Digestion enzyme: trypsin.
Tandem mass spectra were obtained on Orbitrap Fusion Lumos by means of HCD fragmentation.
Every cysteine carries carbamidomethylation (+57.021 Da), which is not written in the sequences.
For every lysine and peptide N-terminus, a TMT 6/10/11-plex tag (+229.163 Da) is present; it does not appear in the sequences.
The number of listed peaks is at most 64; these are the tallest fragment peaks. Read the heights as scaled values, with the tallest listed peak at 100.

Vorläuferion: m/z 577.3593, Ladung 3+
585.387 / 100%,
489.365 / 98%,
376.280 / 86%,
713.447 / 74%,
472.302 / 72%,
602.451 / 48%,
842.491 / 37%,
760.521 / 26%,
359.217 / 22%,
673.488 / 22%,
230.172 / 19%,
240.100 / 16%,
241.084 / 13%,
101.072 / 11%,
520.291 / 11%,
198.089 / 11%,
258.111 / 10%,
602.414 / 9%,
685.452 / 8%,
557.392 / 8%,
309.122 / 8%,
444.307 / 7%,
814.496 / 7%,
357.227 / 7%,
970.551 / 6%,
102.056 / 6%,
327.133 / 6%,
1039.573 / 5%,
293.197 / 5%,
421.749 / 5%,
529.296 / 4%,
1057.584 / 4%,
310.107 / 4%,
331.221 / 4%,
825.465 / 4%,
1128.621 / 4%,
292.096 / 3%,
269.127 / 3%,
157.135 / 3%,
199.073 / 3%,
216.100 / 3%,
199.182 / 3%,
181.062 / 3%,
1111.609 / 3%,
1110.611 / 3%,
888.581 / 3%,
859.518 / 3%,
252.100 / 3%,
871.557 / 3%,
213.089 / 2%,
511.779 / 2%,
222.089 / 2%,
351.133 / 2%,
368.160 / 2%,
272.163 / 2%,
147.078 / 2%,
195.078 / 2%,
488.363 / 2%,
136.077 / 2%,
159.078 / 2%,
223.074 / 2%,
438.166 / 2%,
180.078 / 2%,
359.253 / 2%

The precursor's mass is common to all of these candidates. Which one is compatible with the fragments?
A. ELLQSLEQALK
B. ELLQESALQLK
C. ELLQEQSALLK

C, peptide ELLQEQSALLK.

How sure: very high, 99%
Ion assignments: 101.072: Imm-Q; 102.056: Imm-E; 159.078: internal SA; 198.089: internal QS-H2O; 216.100: internal QS; 230.172: whole tag; 240.100: internal QE-H2O; 258.111: internal QE; 272.163: internal SAL; 331.221: a1; 359.217: b1; 359.253: y1-NH3; 376.280: y1; 444.307: a2; 472.302: b2; 489.365: y2; 557.392: a3; 585.387: b3; 602.451: y3; 673.488: y4; 685.452: a4; 713.447: b4; 760.521: y5; 814.496: a5; 825.465: b5-NH3; 842.491: b5; 871.557: y6-NH3; 888.581: y6; 970.551: b6; 1039.573: b7-H2O; 1057.584: b7; 1110.611: b8-H2O; 1111.609: b8-H2O M+1; 1128.621: b8